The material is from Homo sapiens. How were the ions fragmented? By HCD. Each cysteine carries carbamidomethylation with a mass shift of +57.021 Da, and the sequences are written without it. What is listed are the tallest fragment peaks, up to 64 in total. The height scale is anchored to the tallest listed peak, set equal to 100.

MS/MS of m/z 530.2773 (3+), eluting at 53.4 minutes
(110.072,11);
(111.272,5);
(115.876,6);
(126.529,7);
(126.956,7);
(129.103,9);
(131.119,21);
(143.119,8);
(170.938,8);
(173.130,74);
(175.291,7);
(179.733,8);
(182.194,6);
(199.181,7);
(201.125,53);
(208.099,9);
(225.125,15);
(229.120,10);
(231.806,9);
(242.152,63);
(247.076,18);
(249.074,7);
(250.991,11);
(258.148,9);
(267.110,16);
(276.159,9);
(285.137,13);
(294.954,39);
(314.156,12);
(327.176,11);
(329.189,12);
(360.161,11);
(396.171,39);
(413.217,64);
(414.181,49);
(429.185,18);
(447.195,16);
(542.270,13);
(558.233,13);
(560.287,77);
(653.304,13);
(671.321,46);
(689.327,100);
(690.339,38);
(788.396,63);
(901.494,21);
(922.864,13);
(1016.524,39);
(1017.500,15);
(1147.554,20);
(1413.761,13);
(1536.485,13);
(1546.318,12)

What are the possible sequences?
IQSLMDLVEFHEK [almost certain, 99%]

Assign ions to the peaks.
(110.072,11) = imm. H;
(111.272,5) = ?;
(115.876,6) = ?;
(126.529,7) = ?;
(126.956,7) = ?;
(129.103,9) = y1-H2O;
(131.119,21) = ?;
(143.119,8) = ?;
(170.938,8) = ?;
(173.130,74) = internal SL-CO;
(175.291,7) = ?;
(179.733,8) = ?;
(182.194,6) = ?;
(199.181,7) = ?;
(201.125,53) = internal SL;
(208.099,9) = ?;
(225.125,15) = b2-NH3;
(229.120,10) = internal DL;
(231.806,9) = ?;
(242.152,63) = b2;
(247.076,18) = internal MD;
(249.074,7) = ?;
(250.991,11) = ?;
(258.148,9) = y2-H2O;
(267.110,16) = internal HE;
(276.159,9) = y2;
(285.137,13) = internal FH;
(294.954,39) = ?;
(314.156,12) = ?;
(327.176,11) = ?;
(329.189,12) = b3;
(360.161,11) = internal LMD;
(396.171,39) = internal EFH-H2O;
(413.217,64) = y3;
(414.181,49) = internal EFH;
(429.185,18) = ?;
(447.195,16) = internal SLMD;
(542.270,13) = y4-H2O;
(558.233,13) = ?;
(560.287,77) = y4;
(653.304,13) = ?;
(671.321,46) = y5-H2O;
(689.327,100) = y5;
(690.339,38) = ?;
(788.396,63) = y6;
(901.494,21) = y7;
(922.864,13) = ?;
(1016.524,39) = y8;
(1017.500,15) = ?;
(1147.554,20) = y9;
(1413.761,13) = ?;
(1536.485,13) = ?;
(1546.318,12) = ?

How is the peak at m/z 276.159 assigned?
m/z 276.159, ion y2, the last 2 residues (EK), charge 1+.

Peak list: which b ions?
b2 and b3.

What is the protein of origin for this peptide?
[Pyruvate dehydrogenase (acetyl-transferring)] kinase isozyme 4, mitochondrial (PDK4, Q16654), residues 93 to 105.